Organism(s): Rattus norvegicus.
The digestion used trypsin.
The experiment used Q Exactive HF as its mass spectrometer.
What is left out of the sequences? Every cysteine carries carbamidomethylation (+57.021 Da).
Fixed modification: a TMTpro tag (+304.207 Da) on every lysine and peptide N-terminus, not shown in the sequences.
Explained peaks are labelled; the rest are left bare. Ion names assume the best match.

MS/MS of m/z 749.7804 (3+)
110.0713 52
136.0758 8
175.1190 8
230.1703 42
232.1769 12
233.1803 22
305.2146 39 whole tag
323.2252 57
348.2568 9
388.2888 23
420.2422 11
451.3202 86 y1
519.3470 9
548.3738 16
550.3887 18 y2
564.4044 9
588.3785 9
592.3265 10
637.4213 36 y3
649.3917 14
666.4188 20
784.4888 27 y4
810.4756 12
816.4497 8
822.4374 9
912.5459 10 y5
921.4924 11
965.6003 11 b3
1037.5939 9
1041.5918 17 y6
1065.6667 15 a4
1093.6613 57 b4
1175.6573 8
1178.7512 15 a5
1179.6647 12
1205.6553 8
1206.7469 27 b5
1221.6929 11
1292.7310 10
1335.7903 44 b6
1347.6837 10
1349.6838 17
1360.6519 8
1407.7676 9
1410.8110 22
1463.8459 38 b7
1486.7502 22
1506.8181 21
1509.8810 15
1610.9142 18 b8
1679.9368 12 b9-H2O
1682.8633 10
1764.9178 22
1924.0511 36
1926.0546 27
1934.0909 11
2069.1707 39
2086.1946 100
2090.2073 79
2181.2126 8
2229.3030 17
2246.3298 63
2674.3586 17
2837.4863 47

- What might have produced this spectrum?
  KNNQIEQFSVK
Match probability: 0.99

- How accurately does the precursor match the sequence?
  Theoretical m/z 749.7808; mass error -0.5 ppm.